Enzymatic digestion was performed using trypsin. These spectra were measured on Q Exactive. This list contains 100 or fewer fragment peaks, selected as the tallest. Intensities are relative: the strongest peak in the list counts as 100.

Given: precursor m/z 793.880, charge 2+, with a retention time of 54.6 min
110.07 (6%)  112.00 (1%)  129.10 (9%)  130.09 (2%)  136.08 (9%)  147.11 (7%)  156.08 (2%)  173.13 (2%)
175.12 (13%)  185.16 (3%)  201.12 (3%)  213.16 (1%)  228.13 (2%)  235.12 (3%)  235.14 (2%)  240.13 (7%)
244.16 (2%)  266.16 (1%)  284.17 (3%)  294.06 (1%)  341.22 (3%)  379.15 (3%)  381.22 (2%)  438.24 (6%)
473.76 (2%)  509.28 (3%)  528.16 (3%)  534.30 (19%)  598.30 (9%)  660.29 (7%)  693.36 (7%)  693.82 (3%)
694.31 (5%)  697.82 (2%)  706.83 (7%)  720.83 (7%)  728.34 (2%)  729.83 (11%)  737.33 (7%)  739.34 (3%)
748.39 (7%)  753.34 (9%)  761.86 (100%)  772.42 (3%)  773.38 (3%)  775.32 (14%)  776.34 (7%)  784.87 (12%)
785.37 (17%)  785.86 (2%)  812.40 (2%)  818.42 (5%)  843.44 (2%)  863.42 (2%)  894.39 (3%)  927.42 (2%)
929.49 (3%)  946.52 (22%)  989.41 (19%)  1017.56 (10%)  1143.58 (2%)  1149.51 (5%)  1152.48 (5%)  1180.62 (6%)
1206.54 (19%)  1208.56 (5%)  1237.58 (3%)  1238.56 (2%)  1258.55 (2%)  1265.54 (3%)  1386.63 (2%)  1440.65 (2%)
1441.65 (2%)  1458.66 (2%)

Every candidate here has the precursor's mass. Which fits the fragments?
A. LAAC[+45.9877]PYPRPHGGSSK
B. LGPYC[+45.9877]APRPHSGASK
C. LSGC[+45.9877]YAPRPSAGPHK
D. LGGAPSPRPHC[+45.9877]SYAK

Selected: C, LSGC[+45.9877]YAPRPSAGPHK.

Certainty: 99%
Peaks accounted for: 147.11 = y1 +K, 284.17 = y2 +H, 381.22 = y3 +P, 438.24 = y4 +G, 509.28 = y5 +A, 693.36 = y7 +PS, 946.52 = y9 +PR, 473.76 = y9²⁺, 1017.56 = y10 +A, 1180.62 = y11 +Y, 1386.63 = y13 +GC[+45.9877], 693.82 = y13²⁺, 737.33 = y14²⁺ +S, 201.12 = b2 +LS, 894.39 = b8, 1149.51 = b11 +PSA, 1206.54 = b12 +G, 1440.65 = b14 +PH, 720.83 = b14²⁺, 129.10 = y1-H2O, 130.09 = y1-NH3, 266.16 = y2-H2O, 929.49 = y9-NH3, 728.34 = y14-H2O²⁺, 240.13 = b3-H2O, 173.13 = a2, 784.87 = parent-H2O²⁺, 785.37 = parent-NH3²⁺, 294.06 = internal-SGC[+45.9877], 110.07 = imm(H), 136.08 = imm(Y), 1441.65 = b14 isotope